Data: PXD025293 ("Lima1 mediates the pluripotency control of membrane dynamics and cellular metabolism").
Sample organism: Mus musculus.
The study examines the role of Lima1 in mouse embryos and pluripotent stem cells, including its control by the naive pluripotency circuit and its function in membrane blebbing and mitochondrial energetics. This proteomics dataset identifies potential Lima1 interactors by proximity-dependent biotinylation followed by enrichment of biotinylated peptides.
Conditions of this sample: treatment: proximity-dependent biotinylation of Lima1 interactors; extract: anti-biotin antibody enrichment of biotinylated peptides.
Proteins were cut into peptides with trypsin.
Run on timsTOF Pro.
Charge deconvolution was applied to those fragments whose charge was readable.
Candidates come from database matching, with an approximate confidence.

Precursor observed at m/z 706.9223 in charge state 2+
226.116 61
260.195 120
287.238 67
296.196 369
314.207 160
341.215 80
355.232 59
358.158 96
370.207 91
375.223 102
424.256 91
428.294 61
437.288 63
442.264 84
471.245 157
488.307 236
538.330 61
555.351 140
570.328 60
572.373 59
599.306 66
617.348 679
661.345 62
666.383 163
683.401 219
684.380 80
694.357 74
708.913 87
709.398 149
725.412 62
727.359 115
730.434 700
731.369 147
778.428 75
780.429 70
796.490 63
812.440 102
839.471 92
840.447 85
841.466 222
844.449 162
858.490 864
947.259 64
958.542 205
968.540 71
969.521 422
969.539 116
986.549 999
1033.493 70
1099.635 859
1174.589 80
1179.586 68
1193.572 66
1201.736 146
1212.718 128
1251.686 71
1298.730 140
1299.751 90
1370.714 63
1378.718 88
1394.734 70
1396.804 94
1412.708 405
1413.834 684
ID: ISILQQIELDLK
Conf.: 0.99
Modifications: none
Elemental formula: C64H113N15O20
Calculated monoisotopic mass: 1411.8286 Da
Precursor mass error: +1.0 ppm
Share of listed intensity explained: 61%
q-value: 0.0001
Species: Mus musculus
Termini: one end was not made by the enzyme
Assigned peaks: 260.195 -> y(2); 375.223 -> y(3); 488.307 -> y(4); 617.348 -> y(5); 730.434 -> y(6); 858.490 -> y(7); 986.549 -> y(8); 1099.635 -> y(9); 1212.718 -> y(10); 1299.751 -> y(11); 314.207 -> b(3); 555.351 -> b(5); 683.401 -> b(6); 796.490 -> b(7); 841.466 -> y(7)-NH3; 968.540 -> y(8)-H2O; 969.521 -> y(8)-NH3; 296.196 -> b(3)-H2O; 666.383 -> b(6)-NH3; 355.232 -> internal ILQ; 358.158 -> internal ELD; 370.207 -> internal LQQ; 442.264 -> internal SILQ; 471.245 -> internal IELD